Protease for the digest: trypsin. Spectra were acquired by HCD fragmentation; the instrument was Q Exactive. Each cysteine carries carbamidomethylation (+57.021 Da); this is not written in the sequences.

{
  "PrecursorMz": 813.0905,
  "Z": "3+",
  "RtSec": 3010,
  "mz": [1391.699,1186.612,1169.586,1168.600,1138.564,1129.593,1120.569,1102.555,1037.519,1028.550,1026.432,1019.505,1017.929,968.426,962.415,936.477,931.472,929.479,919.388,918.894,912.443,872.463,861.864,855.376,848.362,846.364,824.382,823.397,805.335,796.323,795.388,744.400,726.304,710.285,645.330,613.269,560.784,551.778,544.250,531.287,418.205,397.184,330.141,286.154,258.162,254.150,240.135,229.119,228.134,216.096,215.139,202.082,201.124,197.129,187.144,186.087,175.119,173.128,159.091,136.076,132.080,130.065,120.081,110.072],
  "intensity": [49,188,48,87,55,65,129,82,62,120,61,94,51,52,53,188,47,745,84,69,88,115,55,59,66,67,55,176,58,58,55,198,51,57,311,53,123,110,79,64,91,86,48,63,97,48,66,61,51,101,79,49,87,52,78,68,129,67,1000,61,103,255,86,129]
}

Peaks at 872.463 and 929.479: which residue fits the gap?
Difference 57.016, in line with glycine (G) (residue mass 57.021).

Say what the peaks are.
y1 +R (175.119) | y3 +NE (418.205) | y4 +I (531.287) | y5 +N (645.330) | y6 +V (744.400) | y7 +Q (872.463) | y8 +G (929.479) | y9 +V (1028.550) | y10 +T (1129.593) | y11 +G (1186.612) | b2 +DL (229.119) | b7 (823.397) | b8 +I (936.477) | b9 +T (1037.519) | b10 +T (1138.564) | y2-H2O (286.154) | y8-NH3 (912.443) | y11-H2O (1168.600) | y11-NH3 (1169.586) | b9-H2O (1019.505) | b10-H2O (1120.569) | b10-H2O²⁺ (560.784) | b13-H2O (1391.699) | a2 (201.124) | GQ internal (186.087) | LT-CO internal (187.144) | LT-H2O internal (197.129) | LT internal (215.139) | QV internal (228.134) | H immonium (110.072)

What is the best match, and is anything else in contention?
DLLTHNEITTIGTVGQVNINER (90%)

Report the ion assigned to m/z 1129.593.
The identity of the m/z 1129.593 peak is y10: the last 10 residues (TVGQVNINER), charge 1+.

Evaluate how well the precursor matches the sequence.
The computed m/z is 813.0942; the error is therefore -4.6 ppm.

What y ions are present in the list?
y1, y3, y4, y5, y6, y7, y8, y9, y10 and y11.